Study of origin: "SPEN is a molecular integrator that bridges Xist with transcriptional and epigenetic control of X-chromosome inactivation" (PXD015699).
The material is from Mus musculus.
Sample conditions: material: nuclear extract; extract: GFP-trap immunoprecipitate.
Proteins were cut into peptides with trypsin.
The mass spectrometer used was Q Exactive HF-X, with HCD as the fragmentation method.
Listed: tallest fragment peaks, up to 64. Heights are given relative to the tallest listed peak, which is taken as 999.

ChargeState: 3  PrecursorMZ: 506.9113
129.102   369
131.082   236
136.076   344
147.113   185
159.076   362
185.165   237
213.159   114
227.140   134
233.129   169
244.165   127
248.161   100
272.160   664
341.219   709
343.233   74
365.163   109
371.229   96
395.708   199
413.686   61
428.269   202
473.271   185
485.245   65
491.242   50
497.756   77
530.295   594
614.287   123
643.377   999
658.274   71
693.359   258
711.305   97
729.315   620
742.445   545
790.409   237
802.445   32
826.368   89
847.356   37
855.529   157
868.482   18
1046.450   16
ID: AERQEDPYGPQTK
Estimated probability: 99%
Precursor mass error: +0.7 ppm | Share of listed intensity explained: 42% | Bond coverage: 8 of 12 | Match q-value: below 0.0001 | Observed mass: 1517.712 Da | Residues whose order the peaks leave open: A1-Q4, P10-Q11
Peaks accounted for: 129.10 -> y1-18; 136.08 -> Y immonium; 147.11 -> y1; 248.16 -> y2; 365.16 -> b6^2; 395.71 -> y7^2; 413.69 -> b7^2; 473.27 -> y4; 485.25 -> b4; 530.30 -> y5; 614.29 -> b5; 693.36 -> y6; 711.31 -> b6-18; 729.32 -> b6; 790.41 -> y7; 826.37 -> b7; 1046.45 -> b9
Probably mixed in: SALVSSKPPK (2+, m/z 507.30): 159.08 -> b2; 244.17 -> y2; 272.16 -> b3; 341.22 -> y3; 371.23 -> b4; 643.38 -> y6; 742.45 -> y7; 855.53 -> y8